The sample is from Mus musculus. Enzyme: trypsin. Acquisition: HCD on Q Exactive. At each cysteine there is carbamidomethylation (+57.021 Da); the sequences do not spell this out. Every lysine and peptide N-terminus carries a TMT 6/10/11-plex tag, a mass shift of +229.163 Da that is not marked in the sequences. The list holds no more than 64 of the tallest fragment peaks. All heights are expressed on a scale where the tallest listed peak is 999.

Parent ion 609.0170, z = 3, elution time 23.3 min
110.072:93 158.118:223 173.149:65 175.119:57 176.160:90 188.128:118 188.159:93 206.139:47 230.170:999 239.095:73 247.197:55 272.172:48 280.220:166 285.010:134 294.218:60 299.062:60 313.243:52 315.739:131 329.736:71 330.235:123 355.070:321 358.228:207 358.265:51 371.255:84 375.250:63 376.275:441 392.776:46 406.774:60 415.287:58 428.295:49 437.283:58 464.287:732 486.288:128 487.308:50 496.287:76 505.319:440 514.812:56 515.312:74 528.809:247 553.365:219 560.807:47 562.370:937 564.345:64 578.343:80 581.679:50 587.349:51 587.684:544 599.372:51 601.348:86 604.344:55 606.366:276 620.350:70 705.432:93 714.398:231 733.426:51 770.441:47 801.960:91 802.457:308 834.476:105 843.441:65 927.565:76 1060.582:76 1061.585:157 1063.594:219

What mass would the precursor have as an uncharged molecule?
1824.029 Da, calculated as (m/z − 1.00728) × 3.

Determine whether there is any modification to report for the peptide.
Yes, it has oxidation on M3.

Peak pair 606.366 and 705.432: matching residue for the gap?
The spacing comes out at 99.066. That corresponds to valine (V), residue mass 99.068.

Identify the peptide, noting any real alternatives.
KAM[Oxidation]ADEVTEK
Probability correct: 0.99
Not ruled out: n/a

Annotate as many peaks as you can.
m/z 230.170: cleaved tag
m/z 294.218: b1^2
m/z 329.736: b2^2
m/z 358.265: y1-H2O
m/z 376.275: y1
m/z 487.308: y2-H2O
m/z 496.287: b5^2
m/z 505.319: y2
m/z 560.807: b6^2
m/z 587.684: prec-CH4SO^3
m/z 606.366: y3
m/z 705.432: y4
m/z 834.476: y5
m/z 927.565: b5-CH4SO